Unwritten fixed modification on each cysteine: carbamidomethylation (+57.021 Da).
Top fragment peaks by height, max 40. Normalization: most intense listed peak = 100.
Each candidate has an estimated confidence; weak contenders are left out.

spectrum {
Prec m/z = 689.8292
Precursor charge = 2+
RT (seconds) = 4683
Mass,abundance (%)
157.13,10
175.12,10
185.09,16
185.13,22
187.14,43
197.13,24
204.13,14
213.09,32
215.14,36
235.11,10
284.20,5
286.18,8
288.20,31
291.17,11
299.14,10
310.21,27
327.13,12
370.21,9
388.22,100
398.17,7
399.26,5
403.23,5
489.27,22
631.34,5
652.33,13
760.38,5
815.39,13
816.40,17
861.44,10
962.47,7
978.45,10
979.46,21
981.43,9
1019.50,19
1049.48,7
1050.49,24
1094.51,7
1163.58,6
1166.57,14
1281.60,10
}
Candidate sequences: {"PDFGTTELDDIR": 0.99}
Mods: none | Chemical formula: C59H91N15O23 | Theoretical neutral mass: 1377.6412 Da | Matched intensity: 25% | Cleavages seen: 10 of 11 | Protein's organism: Cupriavidus metallidurans | Neutral mass: 1377.644 Da
Explained peaks:
y1 175.12
a2 185.09
b2 213.09
y2 288.20
y3 403.23
y5 631.34
y6 760.38
y7 861.44
y8 962.47
y9 1019.50
y10 1166.57
y11 1281.60

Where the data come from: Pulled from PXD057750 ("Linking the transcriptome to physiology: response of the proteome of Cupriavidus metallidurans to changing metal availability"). Organism: Cupriavidus metallidurans CH34. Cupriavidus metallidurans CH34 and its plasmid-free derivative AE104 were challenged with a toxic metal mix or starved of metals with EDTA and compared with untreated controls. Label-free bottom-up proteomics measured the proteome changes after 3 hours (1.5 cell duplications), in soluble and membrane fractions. Recorded for this sample: medium: Tris-buffered mineral salt medium with sodium gluconate. Proteins were subjected to digestion with trypsin. Mass spectrometer Orbitrap Exploris 480, fragmentation HCD.